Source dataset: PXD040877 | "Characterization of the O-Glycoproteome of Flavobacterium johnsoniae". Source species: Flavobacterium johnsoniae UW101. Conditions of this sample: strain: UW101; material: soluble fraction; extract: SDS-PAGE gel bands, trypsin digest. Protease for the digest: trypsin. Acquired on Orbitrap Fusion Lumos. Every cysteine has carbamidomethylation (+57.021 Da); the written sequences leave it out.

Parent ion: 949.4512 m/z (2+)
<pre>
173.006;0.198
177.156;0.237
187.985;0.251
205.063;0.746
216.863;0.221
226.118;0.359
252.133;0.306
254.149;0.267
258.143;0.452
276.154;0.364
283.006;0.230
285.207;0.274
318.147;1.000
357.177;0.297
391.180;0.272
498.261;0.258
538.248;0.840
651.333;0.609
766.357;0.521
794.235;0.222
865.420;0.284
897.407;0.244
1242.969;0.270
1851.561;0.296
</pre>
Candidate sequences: {"M(+15.99)GLAM(+15.99)GVNNLVDIFDEK": 0.99}
Modifications: oxidation on M1 and oxidation on M5; Calculated mass: 1896.8961 Da; Matched intensity: 59%; Bonds covered: 8 of 16; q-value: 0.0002; Protein: Nicotinate-nucleotide adenylyltransferase (Fjoh_2441, A5FH54); Taxon: Flavobacterium johnsoniae
What each peak is:
* 205.06 = b2
* 254.15 = b3-CH4SO
* 258.14 = y2-H2O
* 276.15 = y2
* 318.15 = b3
* 391.18 = y3
* 538.25 = y4
* 651.33 = y5
* 766.36 = y6
* 865.42 = y7